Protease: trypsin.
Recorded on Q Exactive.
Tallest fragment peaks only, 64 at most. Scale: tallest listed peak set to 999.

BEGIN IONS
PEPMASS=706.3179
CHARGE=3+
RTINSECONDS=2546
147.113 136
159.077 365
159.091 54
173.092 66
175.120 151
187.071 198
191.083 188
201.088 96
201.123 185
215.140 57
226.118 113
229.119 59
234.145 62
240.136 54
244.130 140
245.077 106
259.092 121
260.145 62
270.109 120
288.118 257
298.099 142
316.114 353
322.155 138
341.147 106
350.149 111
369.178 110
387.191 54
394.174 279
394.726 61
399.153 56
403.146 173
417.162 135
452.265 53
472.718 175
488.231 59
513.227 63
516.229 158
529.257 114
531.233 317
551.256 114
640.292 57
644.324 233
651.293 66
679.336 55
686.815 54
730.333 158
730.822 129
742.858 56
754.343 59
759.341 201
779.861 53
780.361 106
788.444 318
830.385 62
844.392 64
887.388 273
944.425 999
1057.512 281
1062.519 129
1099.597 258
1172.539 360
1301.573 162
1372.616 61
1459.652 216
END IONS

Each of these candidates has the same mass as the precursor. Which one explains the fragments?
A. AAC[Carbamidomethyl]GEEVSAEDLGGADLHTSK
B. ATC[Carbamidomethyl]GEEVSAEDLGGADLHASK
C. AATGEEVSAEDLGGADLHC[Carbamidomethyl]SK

Answer C: AATGEEVSAEDLGGADLHC[Carbamidomethyl]SK. Matching the b and y ions to the spectrum gives 2 for A, 3 for B and 21 for C.

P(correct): 99%
Ions assigned:
y1	147.113
TG internal	159.077
AT internal	173.092
GE internal	187.071
AE internal	201.088
EV-CO internal	201.123
b3-H2O	226.118
EV internal	229.119
y2	234.145
b3	244.130
ED internal	245.077
EE internal	259.092
TGE-H2O internal	270.109
TGE internal	288.118
HC[Carbamidomethyl] internal	298.099
GEE internal	316.114
EVSA internal	387.191
y3	394.174
SAED internal	403.146
TGEE internal	417.162
y9²⁺	472.718
y4-H2O	513.227
y10²⁺	529.257
y4	531.233
b7-H2O	640.292
y5	644.324
y12²⁺	651.293
y13²⁺	686.815
y14²⁺	730.333
y6	759.341
y15²⁺	779.861
y7	830.385
y16²⁺	844.392
y9	944.425
y10	1057.512
y11	1172.539
y12	1301.573
y13	1372.616
y14	1459.652